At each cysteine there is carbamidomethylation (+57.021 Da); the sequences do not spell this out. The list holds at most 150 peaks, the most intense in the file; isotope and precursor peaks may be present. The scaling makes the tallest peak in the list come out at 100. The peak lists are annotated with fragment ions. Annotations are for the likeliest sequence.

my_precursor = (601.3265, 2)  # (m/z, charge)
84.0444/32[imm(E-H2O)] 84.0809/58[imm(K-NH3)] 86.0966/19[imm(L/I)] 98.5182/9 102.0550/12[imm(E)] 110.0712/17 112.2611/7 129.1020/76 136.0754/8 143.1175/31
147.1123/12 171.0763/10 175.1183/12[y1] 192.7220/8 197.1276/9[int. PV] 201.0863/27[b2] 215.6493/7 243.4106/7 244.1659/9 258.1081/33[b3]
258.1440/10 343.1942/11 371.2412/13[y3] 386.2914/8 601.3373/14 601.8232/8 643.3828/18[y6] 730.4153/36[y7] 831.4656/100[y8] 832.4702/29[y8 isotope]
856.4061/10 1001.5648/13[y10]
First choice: AEGITSGSKPVR
Reliability: 90%
Chemical formula: C50H88N16O18 | Cleavages seen: 7 of 11 | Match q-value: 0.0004 | Protein match: Integrin alpha-2 domain-containing protein (MEDL_40391, A0A8S3T9D7) | Taxon: Mytilus edulis | Observed mass: 1200.638 Da

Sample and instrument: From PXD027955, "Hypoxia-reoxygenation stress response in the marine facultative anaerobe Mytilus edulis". This one is from Mytilus edulis. Digest: trypsin. Measured on Q Exactive.